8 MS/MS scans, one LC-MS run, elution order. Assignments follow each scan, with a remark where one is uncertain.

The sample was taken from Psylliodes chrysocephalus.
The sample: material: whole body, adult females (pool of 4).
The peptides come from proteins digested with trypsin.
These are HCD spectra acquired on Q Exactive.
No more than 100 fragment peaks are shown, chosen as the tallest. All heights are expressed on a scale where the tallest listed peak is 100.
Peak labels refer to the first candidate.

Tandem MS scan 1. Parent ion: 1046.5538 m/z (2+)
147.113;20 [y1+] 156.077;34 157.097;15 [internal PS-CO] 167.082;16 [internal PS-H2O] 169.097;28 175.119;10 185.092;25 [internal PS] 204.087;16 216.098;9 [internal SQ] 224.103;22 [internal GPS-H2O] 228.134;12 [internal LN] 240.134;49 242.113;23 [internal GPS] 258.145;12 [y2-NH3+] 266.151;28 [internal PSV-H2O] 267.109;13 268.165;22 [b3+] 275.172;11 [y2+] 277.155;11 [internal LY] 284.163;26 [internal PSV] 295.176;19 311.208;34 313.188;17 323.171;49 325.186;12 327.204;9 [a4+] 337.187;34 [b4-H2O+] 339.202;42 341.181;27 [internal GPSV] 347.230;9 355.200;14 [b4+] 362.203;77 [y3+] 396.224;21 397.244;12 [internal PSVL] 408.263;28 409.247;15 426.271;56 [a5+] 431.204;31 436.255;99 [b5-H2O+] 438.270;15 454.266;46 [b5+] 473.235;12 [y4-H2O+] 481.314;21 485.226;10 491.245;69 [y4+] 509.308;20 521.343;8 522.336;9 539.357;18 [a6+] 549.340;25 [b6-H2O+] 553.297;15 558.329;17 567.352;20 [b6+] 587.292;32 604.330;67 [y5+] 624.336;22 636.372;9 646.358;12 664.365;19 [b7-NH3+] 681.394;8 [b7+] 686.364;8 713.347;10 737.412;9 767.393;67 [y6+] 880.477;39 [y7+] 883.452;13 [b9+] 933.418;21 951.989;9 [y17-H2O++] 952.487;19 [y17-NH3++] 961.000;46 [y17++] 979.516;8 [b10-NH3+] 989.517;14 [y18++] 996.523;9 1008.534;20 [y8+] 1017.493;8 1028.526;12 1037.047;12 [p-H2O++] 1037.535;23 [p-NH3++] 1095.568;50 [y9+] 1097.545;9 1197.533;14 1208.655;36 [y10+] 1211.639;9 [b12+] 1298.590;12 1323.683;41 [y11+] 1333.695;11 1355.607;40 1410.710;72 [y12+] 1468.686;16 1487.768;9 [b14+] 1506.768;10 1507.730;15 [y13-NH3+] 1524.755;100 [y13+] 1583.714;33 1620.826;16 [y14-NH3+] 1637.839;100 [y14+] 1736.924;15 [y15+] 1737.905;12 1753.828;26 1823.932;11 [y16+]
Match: IGPSVLNSDLSQLYLESQK selected as M+1
Conf.: 99%
Modifications: none
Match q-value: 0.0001

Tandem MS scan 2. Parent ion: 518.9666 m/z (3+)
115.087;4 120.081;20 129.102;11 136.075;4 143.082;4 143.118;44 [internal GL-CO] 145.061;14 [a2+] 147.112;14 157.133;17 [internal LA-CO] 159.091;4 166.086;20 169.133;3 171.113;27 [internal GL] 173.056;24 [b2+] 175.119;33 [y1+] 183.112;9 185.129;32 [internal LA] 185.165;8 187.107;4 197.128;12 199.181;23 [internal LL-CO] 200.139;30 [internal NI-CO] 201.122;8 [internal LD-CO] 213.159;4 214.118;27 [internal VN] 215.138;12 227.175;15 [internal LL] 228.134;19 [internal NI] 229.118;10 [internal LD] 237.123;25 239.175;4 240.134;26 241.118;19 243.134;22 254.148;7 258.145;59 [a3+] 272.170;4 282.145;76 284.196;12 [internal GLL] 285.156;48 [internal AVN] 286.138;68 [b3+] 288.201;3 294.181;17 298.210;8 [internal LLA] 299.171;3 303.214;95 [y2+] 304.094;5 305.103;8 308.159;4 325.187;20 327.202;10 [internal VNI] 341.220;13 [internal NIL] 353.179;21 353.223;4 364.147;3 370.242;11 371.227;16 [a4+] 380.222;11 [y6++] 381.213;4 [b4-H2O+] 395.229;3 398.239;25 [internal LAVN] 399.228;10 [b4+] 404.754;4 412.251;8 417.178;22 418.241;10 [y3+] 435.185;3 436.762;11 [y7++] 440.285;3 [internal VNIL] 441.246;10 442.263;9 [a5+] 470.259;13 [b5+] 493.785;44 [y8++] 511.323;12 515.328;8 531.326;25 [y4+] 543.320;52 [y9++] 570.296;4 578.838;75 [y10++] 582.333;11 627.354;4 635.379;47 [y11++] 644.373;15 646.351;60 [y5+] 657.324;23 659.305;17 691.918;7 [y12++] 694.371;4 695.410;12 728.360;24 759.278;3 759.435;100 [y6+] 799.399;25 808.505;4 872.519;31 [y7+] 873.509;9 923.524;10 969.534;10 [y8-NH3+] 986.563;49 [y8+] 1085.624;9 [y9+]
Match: N(deam)GLLAVNILDIDKR
Conf.: 98%
Modifications: deamidation on N1
Precursor mass error: +0.2 ppm
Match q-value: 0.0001

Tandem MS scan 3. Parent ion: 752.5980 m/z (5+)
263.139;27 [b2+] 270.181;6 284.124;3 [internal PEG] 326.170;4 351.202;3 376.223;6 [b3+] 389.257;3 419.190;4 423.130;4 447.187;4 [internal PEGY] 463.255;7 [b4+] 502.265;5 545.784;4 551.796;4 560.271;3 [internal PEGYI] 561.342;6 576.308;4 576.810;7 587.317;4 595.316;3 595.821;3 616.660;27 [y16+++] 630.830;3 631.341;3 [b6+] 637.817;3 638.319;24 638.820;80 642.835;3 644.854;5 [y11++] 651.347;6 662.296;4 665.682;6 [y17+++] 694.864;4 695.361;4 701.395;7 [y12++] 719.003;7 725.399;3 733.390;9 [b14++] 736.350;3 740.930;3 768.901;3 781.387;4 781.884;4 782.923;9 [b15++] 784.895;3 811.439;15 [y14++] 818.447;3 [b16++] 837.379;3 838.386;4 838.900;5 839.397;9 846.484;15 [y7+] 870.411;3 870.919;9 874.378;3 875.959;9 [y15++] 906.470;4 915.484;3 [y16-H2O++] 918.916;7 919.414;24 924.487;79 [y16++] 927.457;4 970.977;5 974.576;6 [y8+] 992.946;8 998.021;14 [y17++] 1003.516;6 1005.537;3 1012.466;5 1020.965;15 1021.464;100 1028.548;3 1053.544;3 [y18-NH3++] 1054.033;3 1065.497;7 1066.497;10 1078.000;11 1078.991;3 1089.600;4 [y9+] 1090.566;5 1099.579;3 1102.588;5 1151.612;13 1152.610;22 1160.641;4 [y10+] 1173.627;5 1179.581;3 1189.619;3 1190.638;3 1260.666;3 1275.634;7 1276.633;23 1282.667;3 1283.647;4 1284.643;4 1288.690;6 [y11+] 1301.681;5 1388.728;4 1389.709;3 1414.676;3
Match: VYISPAVGDAHLLEVAQFPEGYIQADKPSQFIVR selected as M+1
Conf.: 95%
Modifications: none
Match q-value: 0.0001

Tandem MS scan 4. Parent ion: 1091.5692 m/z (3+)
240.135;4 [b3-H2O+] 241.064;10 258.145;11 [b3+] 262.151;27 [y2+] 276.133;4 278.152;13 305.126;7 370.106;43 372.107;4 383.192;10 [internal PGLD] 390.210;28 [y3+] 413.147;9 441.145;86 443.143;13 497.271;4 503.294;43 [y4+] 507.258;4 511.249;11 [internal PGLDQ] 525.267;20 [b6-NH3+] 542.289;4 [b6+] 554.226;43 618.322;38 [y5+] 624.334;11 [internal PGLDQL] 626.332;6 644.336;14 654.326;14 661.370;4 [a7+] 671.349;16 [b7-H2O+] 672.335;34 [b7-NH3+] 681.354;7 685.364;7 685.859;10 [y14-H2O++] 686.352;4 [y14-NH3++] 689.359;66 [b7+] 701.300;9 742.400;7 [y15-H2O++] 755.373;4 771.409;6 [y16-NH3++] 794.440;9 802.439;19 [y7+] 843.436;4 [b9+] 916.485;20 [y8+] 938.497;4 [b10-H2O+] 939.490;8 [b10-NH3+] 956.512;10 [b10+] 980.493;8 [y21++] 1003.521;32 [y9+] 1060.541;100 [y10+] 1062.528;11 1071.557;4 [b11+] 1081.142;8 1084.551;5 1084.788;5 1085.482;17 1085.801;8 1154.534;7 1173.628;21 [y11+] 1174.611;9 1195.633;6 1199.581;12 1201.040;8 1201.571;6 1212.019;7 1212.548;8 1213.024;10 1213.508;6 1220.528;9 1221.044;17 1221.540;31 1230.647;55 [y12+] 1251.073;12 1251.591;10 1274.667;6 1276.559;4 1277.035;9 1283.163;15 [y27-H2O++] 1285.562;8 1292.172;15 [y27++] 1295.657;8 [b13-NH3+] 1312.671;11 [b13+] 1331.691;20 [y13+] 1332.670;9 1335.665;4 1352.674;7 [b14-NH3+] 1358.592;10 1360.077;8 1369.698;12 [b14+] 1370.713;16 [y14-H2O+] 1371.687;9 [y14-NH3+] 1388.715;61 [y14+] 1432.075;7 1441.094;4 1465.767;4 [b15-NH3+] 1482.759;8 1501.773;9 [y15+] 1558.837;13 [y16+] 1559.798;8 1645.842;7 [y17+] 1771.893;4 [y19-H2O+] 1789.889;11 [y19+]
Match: LGSLGNFPGLDQLGLGSSGLGTGLGSNLADLQSR selected as M+1
Conf.: 99%
Modifications: none
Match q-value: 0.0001

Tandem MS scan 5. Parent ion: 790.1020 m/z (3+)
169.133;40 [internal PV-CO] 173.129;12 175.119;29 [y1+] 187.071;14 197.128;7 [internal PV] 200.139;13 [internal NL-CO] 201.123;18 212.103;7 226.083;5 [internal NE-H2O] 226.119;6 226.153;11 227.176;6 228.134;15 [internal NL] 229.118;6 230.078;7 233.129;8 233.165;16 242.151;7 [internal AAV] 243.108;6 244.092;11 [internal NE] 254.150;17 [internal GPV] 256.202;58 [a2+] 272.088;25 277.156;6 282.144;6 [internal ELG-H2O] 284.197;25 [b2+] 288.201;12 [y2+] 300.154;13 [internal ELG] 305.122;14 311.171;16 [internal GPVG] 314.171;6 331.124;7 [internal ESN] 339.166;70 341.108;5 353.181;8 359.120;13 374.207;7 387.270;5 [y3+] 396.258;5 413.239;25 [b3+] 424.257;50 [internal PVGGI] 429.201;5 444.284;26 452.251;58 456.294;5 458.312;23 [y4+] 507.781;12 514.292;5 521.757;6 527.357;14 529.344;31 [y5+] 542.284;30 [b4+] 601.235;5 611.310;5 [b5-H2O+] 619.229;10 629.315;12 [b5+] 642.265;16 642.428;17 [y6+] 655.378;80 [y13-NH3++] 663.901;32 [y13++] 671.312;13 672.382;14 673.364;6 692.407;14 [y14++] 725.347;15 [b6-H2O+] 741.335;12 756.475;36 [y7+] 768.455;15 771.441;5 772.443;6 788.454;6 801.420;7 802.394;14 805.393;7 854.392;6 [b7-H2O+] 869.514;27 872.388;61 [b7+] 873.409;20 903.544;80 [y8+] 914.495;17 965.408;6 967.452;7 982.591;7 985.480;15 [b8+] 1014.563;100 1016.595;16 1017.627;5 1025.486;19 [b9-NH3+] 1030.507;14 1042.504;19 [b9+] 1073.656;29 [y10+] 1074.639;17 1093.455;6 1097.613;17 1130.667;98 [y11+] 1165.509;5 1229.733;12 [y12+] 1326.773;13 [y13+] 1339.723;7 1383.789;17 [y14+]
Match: (cam)-LIEESNELGPVGGIFNLAAVLR
Conf.: 55%
Competing matches: anything else (45%)

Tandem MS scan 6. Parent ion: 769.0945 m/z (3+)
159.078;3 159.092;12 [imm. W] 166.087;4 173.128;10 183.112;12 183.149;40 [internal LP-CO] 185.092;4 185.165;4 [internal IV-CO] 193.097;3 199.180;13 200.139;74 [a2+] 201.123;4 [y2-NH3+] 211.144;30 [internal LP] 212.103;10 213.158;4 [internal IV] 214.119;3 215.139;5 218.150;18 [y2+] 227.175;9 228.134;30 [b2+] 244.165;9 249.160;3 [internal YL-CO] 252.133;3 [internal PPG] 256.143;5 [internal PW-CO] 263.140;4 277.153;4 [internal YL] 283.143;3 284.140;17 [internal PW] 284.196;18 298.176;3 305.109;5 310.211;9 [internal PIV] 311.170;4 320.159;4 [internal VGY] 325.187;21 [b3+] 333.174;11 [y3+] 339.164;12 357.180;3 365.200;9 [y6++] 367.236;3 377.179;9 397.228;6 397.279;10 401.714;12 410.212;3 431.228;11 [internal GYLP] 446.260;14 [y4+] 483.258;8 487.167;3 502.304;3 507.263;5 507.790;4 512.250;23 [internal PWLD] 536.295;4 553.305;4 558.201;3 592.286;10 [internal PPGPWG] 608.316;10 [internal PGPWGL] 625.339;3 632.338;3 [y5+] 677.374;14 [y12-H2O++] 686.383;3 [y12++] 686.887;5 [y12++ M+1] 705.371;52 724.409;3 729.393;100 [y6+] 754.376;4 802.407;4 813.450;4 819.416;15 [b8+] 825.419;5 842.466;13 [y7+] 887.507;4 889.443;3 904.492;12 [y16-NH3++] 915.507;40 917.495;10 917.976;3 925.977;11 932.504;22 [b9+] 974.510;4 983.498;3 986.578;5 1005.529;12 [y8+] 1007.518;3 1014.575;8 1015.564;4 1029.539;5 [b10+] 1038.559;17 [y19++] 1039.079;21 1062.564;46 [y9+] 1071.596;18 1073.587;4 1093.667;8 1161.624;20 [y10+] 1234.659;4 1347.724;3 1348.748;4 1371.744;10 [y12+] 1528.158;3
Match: NLPPGPWGLPIVGYLPWLDAK selected as M+2
Conf.: 99%
Modifications: none
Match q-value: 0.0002

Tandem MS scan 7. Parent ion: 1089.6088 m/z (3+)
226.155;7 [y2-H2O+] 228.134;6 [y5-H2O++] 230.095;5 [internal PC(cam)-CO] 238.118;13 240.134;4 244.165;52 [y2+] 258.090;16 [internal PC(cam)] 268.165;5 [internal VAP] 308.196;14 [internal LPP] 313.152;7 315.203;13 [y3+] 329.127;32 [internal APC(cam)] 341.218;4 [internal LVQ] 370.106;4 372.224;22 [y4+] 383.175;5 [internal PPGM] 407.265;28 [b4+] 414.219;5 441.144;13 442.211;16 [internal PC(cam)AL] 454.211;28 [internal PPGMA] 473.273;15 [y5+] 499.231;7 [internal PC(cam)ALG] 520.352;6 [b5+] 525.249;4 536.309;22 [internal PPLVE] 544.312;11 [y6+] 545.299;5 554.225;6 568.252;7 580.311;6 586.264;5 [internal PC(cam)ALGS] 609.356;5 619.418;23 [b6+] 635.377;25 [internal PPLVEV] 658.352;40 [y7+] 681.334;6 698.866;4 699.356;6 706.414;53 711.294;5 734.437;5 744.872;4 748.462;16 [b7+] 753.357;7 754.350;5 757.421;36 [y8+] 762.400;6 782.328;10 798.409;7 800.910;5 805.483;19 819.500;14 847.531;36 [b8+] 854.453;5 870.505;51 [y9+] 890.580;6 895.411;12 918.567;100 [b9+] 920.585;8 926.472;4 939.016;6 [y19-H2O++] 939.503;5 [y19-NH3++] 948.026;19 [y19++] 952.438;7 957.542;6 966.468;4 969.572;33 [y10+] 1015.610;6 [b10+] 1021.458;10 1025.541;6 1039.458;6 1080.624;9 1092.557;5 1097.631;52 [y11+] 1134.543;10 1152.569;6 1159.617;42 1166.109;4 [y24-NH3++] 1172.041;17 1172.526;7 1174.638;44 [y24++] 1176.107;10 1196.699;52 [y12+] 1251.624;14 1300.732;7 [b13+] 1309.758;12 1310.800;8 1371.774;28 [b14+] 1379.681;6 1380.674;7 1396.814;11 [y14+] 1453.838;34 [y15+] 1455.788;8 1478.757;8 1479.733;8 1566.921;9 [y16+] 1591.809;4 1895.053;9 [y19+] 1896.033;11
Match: VLPPLVEVAPPGMAPC(cam)ALGSLVQVLVNATGAPK selected as M+1
Conf.: 99%
Modifications: carbamidomethylation on C16
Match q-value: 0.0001

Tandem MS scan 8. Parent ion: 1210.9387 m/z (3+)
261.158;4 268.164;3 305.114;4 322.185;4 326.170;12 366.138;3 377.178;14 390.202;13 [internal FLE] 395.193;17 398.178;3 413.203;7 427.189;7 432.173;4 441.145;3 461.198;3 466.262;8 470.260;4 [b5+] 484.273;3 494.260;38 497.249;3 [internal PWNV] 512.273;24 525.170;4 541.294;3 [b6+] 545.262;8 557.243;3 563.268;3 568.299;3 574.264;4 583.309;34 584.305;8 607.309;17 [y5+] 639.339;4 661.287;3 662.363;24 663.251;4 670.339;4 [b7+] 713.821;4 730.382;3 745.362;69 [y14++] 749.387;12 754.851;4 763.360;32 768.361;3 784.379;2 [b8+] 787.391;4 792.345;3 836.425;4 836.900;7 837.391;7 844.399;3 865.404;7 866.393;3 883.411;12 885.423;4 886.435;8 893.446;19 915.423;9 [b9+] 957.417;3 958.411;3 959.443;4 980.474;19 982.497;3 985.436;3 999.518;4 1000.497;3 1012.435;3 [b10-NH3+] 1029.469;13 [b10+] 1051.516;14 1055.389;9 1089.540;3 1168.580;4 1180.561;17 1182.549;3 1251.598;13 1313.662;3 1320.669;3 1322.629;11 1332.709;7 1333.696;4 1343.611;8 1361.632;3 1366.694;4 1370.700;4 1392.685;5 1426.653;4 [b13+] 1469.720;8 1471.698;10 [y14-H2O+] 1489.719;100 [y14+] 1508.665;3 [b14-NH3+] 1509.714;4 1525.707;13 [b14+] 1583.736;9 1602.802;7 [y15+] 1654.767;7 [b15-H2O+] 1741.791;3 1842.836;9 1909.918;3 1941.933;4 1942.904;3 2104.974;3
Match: AVLDAAENMNPWNVFLELLPPDSGQSTLPTFDK selected as M+1
Conf.: 90%
Modifications: none
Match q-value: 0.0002